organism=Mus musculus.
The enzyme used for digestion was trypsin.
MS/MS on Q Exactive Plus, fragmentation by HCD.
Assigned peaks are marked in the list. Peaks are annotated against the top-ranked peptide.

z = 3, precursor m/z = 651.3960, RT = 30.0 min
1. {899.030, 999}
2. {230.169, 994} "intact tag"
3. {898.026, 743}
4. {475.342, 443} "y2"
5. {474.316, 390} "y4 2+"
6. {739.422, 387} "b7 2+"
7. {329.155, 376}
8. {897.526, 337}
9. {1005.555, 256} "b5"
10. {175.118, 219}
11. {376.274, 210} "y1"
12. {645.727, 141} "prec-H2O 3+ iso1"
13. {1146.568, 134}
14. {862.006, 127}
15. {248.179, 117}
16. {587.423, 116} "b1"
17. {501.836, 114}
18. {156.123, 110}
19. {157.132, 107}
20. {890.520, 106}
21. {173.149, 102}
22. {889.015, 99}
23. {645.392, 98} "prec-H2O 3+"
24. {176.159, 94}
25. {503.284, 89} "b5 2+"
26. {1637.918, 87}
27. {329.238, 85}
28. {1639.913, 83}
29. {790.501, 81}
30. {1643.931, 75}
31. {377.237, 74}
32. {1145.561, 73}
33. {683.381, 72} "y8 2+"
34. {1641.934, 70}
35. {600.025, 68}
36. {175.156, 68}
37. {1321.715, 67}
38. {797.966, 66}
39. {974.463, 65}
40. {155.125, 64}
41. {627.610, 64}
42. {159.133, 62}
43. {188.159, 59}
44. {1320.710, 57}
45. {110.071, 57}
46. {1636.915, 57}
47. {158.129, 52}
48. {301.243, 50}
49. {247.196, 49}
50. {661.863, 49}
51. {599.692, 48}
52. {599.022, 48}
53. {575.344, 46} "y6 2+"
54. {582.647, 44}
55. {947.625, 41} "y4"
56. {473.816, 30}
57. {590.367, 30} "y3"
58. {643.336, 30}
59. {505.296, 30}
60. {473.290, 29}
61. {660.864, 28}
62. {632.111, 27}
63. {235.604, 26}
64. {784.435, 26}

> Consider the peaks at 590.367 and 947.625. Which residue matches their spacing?
The difference is 357.258, which corresponds to lysine (K) with a TMT 6/10/11-plex tag, residue mass 357.258.

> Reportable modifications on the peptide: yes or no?
Yes, a TMT 6/10/11-plex tag on the N-terminus, a TMT 6/10/11-plex tag on K1, a TMT 6/10/11-plex tag on K6 and a TMT 6/10/11-plex tag on K9.

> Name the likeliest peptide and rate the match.
1) (tmt)-K(tmt)SESDK(tmt)DVK(tmt): very strong

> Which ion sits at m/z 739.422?
The ion b7 2+ accounts for m/z 739.422: the first 7 residues (KSESDKD), charge 2+.

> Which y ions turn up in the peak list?
y1, y2, y3, y4, y6 and y8.

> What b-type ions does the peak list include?
b1, b5 and b7.